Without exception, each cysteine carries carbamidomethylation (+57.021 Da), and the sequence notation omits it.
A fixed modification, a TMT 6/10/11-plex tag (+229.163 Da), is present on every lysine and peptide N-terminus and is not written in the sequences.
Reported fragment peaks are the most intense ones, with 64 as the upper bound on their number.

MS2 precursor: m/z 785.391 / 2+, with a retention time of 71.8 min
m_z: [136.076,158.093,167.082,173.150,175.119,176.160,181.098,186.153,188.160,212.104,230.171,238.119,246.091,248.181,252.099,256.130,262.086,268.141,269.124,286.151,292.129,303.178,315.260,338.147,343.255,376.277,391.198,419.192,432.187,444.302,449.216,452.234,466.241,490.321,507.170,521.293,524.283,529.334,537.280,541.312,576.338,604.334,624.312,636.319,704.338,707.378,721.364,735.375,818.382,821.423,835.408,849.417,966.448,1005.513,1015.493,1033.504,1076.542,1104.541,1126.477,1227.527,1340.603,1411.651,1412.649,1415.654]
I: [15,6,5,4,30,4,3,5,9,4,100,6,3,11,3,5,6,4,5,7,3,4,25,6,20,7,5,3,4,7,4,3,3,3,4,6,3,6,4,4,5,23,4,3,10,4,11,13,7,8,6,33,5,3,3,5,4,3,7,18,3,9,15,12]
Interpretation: ITCMNPSAYQR, probability 0.99
Protein match: Versican core protein (Vcan, Q62059); Measured neutral mass: 1568.767 Da; Stretches of unproven order: none
Fragment annotation:
m/z 175.12: y1 +R
m/z 303.18: y2 +Q
m/z 466.24: y3 +Y
m/z 537.28: y4 +A
m/z 624.31: y5 +S
m/z 721.36: y6 +P
m/z 835.41: y7 +N
m/z 966.45: y8 +M
m/z 1126.48: y9 +C
m/z 1227.53: y10 +T
m/z 343.26: b1 +I
m/z 444.30: b2 +T
m/z 604.33: b3 +C
m/z 735.38: b4 +M
m/z 849.42: b5 +N
m/z 1033.50: b7 +PS
m/z 1104.54: b8 +A
m/z 158.09: y1-NH3
m/z 286.15: y2-NH3
m/z 449.22: y3-NH3
m/z 704.34: y6-NH3
m/z 818.38: y7-NH3
m/z 1015.49: b7-H2O
m/z 315.26: a1
m/z 576.34: a3
m/z 707.38: a4
m/z 821.42: a5
m/z 1005.51: a7
m/z 1076.54: a8
m/z 212.10: int. NP
m/z 238.12: int. PSA-H2O
m/z 246.09: int. MN
m/z 256.13: int. PSA
m/z 262.09: int. TC
m/z 292.13: int. YQ
m/z 419.19: int. PSAY
m/z 507.17: int. TCMN
m/z 136.08: imm. Y
m/z 230.17: cleaved tag

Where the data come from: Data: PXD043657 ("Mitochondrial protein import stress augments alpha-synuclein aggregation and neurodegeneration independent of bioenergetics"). This sample is of Mus musculus origin. Recorded for this sample: material: spinal cord, Triton X-100 insoluble fraction; extract: 0.5% Triton X-100 insoluble fraction. Digestion of the proteins employed trypsin. Instrument = Orbitrap Fusion Lumos.